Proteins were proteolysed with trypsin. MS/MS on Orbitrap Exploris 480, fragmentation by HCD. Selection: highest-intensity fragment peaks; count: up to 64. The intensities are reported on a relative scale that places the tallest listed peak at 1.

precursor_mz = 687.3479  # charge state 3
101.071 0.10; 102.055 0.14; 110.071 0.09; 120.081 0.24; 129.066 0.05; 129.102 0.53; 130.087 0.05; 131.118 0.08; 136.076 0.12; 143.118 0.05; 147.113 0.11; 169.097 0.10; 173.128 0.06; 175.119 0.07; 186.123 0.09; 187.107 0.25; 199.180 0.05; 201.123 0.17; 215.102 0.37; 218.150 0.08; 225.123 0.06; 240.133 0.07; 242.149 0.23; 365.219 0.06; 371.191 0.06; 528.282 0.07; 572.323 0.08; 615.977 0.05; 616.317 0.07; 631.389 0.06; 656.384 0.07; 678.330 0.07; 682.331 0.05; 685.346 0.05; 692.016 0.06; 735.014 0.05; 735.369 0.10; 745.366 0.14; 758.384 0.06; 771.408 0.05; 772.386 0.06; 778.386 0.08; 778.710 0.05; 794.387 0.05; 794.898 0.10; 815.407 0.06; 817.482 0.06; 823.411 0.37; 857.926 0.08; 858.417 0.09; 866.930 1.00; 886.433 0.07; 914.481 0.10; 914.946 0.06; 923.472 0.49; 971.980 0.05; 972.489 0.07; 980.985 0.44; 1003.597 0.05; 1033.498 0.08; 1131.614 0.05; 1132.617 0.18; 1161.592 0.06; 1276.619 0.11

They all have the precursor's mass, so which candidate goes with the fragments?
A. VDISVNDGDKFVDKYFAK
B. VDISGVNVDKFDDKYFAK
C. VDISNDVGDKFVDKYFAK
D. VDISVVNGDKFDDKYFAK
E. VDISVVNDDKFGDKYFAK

The answer is B, VDISGVNVDKFDDKYFAK. Matched fragment ions of the b and y series: 11 for A, 17 for B, 11 for C, 15 for D and 11 for E.

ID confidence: very high, 99%
Annotated peaks:
m/z 147.113: y1
m/z 218.150: y2
m/z 365.219: y3
m/z 528.282: y4
m/z 771.408: y6
m/z 886.433: y7
m/z 1033.498: y8
m/z 1161.592: y9
m/z 1276.619: y10
m/z 745.366: y12++
m/z 794.898: y13++
m/z 823.411: y14++
m/z 866.930: y15++
m/z 923.472: y16++
m/z 980.985: y17++
m/z 215.102: b2
m/z 685.346: b7
m/z 129.102: y1-H2O
m/z 130.087: y1-NH3
m/z 201.123: y2-NH3
m/z 857.926: y15-H2O++
m/z 858.417: y15-NH3++
m/z 971.980: y17-H2O++
m/z 187.107: a2
m/z 120.081: immonium F
m/z 136.076: immonium Y
m/z 972.489: y17-H2O++ isotope